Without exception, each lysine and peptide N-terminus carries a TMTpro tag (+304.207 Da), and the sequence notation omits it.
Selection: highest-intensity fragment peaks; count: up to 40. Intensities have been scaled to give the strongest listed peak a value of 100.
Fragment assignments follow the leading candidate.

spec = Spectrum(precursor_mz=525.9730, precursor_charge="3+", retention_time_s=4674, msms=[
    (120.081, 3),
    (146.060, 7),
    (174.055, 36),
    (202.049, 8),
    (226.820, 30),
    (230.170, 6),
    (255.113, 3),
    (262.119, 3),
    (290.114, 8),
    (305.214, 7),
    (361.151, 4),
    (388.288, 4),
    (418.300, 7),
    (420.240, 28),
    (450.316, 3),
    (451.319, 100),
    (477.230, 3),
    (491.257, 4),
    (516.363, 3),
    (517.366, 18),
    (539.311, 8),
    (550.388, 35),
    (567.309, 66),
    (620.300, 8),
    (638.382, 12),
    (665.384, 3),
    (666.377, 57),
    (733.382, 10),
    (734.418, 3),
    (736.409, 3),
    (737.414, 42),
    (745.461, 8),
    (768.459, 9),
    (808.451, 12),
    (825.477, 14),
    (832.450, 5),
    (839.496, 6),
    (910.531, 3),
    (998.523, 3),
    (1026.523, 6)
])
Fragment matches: y1+ +K 451.319, y2+ +V 550.388, y3+ +W(diox) 768.459, y4+ +A 839.496, y5+ +A 910.531, b1+ +D 420.240, b2+ +F 567.309, b3+ +V 666.377, b4+ +A 737.414, b5+ +A 808.451, b6+ +W(diox) 1026.523, a2+ 539.311, a3+ 638.382, a6+ 998.523, internal AW(diox)-CO 262.119, internal AW(diox) 290.114, internal AAW(diox) 361.151, immonium F 120.081, cleaved tag 305.214
Peptide call: DFVAAW(diox)VK (high)
Elemental formula: C62[13C]14H116N12[15N]4O19; Calculated mass: 1574.8954 Da; Share of listed intensity explained: 69%; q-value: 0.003; Neutral mass: 1574.897 Da; Order not shown by the fragments: none

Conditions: The peptides result from digestion with trypsin. Data were collected on Orbitrap Fusion Lumos.